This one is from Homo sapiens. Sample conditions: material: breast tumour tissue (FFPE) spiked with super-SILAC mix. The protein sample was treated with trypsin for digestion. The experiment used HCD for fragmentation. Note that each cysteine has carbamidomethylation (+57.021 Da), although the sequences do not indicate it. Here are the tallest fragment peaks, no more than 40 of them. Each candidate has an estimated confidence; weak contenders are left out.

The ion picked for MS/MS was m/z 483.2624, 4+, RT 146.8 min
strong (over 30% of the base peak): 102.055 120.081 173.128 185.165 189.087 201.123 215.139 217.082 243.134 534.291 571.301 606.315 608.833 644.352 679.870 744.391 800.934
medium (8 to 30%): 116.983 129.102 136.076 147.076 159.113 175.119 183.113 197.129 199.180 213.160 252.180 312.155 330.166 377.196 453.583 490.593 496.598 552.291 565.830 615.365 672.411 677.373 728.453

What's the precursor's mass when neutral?
1929.020 Da, the result of (m/z minus 1.00728) times 4.

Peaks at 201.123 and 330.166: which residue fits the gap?
The spacing comes out at 129.043. That corresponds to glutamate (E), residue mass 129.043.

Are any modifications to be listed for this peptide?
None.

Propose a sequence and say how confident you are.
{"LSELEAALQRAKQDMAR": "99%"}

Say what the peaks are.
- y1, 175.119
- y3, 377.196
- y9²⁺, 552.291
- y10²⁺, 608.833
- y11²⁺, 644.352
- y12²⁺, 679.870
- y12³⁺, 453.583
- y13²⁺, 744.391
- y13³⁺, 496.598
- y14²⁺, 800.934
- y14³⁺, 534.291
- y16³⁺, 606.315
- b2, 201.123
- b3, 330.166
- b2-H2O, 183.113
- b3-H2O, 312.155
- a2, 173.128
- int SE-CO, 189.087
- int EL-CO, 215.139
- int SE, 217.082
- int EL, 243.134
- E immonium, 102.055

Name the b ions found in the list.
b2 and b3.